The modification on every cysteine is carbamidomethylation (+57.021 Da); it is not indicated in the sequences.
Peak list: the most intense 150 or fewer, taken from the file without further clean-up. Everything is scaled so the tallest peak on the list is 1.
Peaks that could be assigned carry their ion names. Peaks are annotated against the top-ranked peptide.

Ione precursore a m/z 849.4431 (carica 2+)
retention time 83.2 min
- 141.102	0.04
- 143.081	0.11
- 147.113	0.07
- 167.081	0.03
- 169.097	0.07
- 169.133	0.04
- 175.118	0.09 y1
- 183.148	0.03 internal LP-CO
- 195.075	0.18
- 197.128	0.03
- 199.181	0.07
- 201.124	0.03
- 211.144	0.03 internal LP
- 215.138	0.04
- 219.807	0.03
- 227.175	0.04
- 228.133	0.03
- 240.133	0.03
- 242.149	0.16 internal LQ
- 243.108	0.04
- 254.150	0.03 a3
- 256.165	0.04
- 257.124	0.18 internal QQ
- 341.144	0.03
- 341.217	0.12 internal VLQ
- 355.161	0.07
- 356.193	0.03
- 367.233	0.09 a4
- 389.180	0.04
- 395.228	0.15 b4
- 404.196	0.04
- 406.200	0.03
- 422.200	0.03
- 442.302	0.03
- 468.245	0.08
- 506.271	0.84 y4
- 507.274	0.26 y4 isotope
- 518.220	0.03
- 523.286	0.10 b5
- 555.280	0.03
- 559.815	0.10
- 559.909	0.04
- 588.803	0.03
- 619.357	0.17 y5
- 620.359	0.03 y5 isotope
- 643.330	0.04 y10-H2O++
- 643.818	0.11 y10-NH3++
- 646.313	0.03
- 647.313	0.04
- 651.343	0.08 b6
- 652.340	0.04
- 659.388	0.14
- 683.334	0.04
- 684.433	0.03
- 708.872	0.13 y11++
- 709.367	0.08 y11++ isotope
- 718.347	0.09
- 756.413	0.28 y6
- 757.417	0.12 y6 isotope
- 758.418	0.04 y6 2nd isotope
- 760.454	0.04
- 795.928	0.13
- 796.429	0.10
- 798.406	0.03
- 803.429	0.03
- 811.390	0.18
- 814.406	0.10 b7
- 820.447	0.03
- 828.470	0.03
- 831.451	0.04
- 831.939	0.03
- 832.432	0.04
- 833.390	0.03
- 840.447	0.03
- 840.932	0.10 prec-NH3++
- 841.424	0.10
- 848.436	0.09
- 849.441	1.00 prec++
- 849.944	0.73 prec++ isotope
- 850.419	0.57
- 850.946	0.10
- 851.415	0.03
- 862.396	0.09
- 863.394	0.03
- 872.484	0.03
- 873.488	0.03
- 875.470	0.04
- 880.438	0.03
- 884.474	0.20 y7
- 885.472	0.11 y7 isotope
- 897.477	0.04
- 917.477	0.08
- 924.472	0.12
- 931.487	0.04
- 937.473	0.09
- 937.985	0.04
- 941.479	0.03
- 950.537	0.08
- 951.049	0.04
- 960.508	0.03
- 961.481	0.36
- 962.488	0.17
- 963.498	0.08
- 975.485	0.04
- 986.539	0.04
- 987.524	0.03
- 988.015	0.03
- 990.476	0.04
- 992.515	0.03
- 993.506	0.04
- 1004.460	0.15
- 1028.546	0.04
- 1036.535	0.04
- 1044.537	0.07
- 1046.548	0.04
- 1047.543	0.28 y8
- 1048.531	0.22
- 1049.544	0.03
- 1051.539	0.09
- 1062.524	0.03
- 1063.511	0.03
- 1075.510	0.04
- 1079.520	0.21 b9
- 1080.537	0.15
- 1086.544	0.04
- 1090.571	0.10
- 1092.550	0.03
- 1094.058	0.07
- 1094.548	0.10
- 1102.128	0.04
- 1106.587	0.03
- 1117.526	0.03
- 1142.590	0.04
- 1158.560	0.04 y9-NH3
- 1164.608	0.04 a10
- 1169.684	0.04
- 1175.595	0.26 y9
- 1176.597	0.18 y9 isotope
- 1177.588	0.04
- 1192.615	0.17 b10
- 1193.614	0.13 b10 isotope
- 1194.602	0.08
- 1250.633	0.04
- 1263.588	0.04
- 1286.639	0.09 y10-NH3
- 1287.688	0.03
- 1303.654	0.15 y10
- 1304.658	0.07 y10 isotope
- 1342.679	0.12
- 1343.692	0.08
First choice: [Gln->pyro-Glu]-QAVLQQYQHLPSFR (0.99)
PTMs: cyclisation to pyroglutamate on the N-terminus
Calculated monoisotopic mass: 1696.8685 Da
Precursor error: +1.8 ppm
Protein's organism: Homo sapiens
Precursor neutral mass: 1696.872 Da

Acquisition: The sample comes from Homo sapiens. Sample details: strain: NB4; material: cells; medium: RPMI-1640; method: label-free nanoLC-MS/MS, Q Exactive, Top10 HCD. Dissociation method: HCD.